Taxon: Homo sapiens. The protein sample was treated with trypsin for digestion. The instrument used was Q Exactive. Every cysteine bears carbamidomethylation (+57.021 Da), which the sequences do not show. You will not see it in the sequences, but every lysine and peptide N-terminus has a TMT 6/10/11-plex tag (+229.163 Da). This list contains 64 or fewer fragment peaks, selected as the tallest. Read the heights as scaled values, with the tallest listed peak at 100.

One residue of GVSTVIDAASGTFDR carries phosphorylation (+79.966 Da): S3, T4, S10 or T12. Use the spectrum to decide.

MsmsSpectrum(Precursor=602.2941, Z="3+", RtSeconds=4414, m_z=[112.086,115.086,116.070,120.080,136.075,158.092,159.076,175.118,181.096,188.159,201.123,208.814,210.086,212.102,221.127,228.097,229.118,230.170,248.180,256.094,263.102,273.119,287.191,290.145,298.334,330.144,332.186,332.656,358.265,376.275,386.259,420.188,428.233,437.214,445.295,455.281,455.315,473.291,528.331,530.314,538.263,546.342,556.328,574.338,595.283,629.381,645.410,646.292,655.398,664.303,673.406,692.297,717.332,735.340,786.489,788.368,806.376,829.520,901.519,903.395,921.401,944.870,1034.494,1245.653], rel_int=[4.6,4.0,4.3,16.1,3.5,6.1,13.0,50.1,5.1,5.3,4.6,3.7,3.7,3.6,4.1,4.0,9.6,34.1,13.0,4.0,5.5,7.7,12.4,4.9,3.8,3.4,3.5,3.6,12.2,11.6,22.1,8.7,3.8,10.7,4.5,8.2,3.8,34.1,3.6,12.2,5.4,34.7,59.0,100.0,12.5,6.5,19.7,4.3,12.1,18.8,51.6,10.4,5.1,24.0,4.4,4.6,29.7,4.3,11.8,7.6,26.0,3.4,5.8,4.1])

y4 at 538.263 and y5 at 595.283 will fit S10 but will not fit T12. Checked against b4 at 574.338, b5 at 673.406 and b7 at 901.519: S10 fits, no fit for T4. Supporting ion data: b3 at 473.291, b4 at 574.338 and b5 at 673.406. Fit: S10, not S3. S10 bears the modification, and the peptide is GVSTVIDAAS(ph)GTFDR.

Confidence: high
What each peak is: 112.09 is immonium R-NH3 | 120.08 is immonium F | 158.09 is y1-NH3 | 159.08 is int(GT) | 175.12 is y1 | 201.12 is int(TV) | 229.12 is int(ID) | 230.17 is whole tag | 263.10 is int(FD) | 273.12 is y2-NH3 | 287.19 is b1 | 290.15 is y2 | 332.66 is y6-H3PO4++ | 358.27 is a2 | 386.26 is b2 | 420.19 is y3-NH3 | 437.21 is y3 | 445.30 is a3 | 455.28 is b3-H2O | 473.29 is b3 | 538.26 is y4 | 546.34 is a4 | 556.33 is b4-H2O | 574.34 is b4 | 595.28 is y5 | 645.41 is a5 | 655.40 is b5-H2O | 664.30 is y6-H3PO4 | 673.41 is b5 | 735.34 is y7-H3PO4 | 786.49 is b6 | 806.38 is y8-H3PO4 | 901.52 is b7 | 921.40 is y9-H3PO4 | 1034.49 is y10-H3PO4